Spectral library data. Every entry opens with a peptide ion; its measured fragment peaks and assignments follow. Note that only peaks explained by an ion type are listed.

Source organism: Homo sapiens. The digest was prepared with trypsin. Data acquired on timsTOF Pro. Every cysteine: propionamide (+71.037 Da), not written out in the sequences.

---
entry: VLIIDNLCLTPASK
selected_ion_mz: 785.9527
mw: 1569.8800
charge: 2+
msms:
- mz: 402.236
  intensity: 999
  assignment: "y4"
- mz: 1132.563
  intensity: 999
  assignment: "y10"
- mz: 503.285
  intensity: 552
  assignment: "y5"
- mz: 790.414
  intensity: 471
  assignment: "y7"
- mz: 1245.644
  intensity: 374
  assignment: "y11"
- mz: 1017.538
  intensity: 366
  assignment: "y9"
- mz: 616.368
  intensity: 313
  assignment: "y6"
- mz: 903.490
  intensity: 288
  assignment: "y8"
- mz: 781.484
  intensity: 236
  assignment: "b7"
- mz: 326.244
  intensity: 206
  assignment: "b3"
- mz: 668.398
  intensity: 178
  assignment: "b6"
- mz: 1358.730
  intensity: 176
  assignment: "y12"
- mz: 623.332
  intensity: 176
  assignment: "y11²⁺"
- mz: 456.244
  intensity: 110
  assignment: "int(IIDN)"
- mz: 1114.539
  intensity: 97
  assignment: "y10-H2O"
- mz: 727.900
  intensity: 81
  assignment: "y13-NH3²⁺"
- mz: 384.221
  intensity: 80
  assignment: "y4-H2O"
- mz: 1228.637
  intensity: 80
  assignment: "y11-NH3"
- mz: 670.864
  intensity: 73
  assignment: "y12-H2O²⁺"
- mz: 455.283
  intensity: 72
  assignment: "int(LIID)"
- mz: 772.400
  intensity: 70
  assignment: "y7-H2O"
Confidence: very strong